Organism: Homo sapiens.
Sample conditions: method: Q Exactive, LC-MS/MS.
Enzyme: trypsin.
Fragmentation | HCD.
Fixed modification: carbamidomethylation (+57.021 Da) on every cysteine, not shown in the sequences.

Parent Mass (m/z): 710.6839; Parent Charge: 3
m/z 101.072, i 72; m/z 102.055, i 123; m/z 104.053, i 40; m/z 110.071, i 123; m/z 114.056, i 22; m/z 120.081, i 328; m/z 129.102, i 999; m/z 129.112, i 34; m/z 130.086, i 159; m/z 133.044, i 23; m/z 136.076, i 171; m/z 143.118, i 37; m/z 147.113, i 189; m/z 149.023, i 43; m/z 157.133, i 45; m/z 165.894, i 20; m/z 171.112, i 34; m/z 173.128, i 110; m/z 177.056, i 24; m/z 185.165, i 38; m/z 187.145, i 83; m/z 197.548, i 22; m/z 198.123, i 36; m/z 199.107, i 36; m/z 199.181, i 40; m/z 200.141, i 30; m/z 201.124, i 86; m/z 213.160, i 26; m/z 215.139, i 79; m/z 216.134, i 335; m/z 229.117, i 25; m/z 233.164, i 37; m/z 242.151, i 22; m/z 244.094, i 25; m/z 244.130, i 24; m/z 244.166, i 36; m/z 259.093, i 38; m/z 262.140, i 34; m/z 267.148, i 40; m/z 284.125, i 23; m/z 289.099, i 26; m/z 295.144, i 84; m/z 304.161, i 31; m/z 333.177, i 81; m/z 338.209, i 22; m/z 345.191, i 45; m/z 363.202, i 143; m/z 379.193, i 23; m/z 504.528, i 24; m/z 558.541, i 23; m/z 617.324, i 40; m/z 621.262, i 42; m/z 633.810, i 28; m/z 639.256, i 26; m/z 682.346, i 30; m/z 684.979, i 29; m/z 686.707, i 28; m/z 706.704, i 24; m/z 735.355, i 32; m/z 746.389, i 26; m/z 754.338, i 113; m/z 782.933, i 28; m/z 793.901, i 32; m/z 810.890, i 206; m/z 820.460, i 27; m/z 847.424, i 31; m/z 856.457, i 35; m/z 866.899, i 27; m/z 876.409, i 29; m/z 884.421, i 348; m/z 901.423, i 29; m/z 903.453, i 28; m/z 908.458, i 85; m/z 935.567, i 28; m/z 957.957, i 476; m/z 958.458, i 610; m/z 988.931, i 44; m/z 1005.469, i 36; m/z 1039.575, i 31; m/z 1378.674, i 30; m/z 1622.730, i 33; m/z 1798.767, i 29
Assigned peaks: 147.113 is y1, 262.140 is y2, 333.177 is y3, 621.262 is y5, 1005.469 is y8, 754.338 is y12^2, 810.890 is y13^2, 884.421 is y14^2, 957.957 is y15^2, 216.134 is b2, 363.202 is b3, 129.102 is y1-H2O, 130.086 is y1-NH3, 244.130 is y2-H2O, 198.123 is b2-H2O, 199.107 is b2-NH3, 345.191 is b3-H2O, 1378.674 is b11-H2O, 746.389 is b12-H2O^2, 101.072 is imm. Q, 102.055 is imm. E, 104.053 is imm. M, 120.081 is imm. F, 129.112 is imm. R, 133.044 is imm. C(cam), 958.458 is y15^2 M+1
Candidates, best first: {"SKFFIEEMIRDLCQADK": "99%"}
PTMs: only the fixed ones; Formula: C93H148N24O29S2; Precursor error: +0.6 ppm; Share of listed intensity explained: 67%; Cleavages seen: 9 of 16; Protein match: UDP-glucose 4-epimerase (GALE, Q14376); Protein positions: 160-176; Organism: Homo sapiens; Observed mass: 2129.030 Da